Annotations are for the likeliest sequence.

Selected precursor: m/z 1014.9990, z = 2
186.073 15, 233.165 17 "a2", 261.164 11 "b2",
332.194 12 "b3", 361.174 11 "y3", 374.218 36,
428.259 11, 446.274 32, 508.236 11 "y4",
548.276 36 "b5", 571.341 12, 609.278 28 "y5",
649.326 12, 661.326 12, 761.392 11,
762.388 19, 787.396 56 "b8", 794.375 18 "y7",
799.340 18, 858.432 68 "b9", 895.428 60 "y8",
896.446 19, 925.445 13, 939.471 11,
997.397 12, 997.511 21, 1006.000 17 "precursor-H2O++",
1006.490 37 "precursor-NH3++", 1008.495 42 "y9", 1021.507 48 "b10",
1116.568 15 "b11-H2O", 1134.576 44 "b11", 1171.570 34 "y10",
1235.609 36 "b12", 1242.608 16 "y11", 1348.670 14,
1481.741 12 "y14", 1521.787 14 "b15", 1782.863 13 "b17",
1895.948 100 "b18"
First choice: FLATDPAAAYITGQTFNID
Match confidence: 0.99
Modifications: none
Share of listed intensity explained: 74%
Bond coverage: 13 of 18
Precursor neutral mass: 2027.983 Da
Cleavage: one end was not made by the enzyme
Residues the ladder does not order: F1-L2, T4-D5, P6-A8, G13-Q14

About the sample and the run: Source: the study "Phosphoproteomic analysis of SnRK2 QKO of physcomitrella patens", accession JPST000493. Sample conditions: organism: Physcomitrella patens. The protein sample was treated with trypsin for digestion. Measured on TripleTOF 5600.